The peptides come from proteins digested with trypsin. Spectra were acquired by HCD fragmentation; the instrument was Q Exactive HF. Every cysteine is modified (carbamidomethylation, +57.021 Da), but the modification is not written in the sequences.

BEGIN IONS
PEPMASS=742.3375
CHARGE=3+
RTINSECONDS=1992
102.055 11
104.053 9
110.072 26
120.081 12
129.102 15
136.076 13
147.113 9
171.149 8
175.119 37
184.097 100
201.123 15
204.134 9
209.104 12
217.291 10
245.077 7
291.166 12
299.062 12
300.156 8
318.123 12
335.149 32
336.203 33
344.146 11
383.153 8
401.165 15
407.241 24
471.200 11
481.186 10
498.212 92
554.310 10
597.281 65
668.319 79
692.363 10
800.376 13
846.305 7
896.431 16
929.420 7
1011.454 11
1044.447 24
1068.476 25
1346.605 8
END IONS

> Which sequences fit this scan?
{"VVHAFDMEDLGDK(succ)AVYCR": "high"}

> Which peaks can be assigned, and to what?
y3 (498.212); y5 (668.319); y4 (597.281); y1 (175.119); b3 (336.203); y2 (335.149); immonium H (110.072); y8 (1068.476); b9 (1044.447); b4 (407.241); y6 (896.431); int(GDK(succ)) (401.165); immonium Y (136.076); b7 (800.376); int(HA) (209.104); immonium F (120.081); y2-NH3 (318.123); int(DK(succ)) (344.146); int(HAFD) (471.200); immonium E (102.055); y7 (1011.454); b5 (554.310); y3-NH3 (481.186); immonium M (104.053); int(K(succ)A) (300.156); a2 (171.149); int(ED) (245.077); b8 (929.420)

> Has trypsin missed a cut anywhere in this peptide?
Count: 0.

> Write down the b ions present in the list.
b3, b4, b5, b7, b8 and b9.

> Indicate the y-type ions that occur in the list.
y1, y2, y3, y4, y5, y6, y7 and y8.

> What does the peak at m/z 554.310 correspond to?
m/z 554.310 is identified as b5, representing the first 5 residues (VVHAF), charge 1+.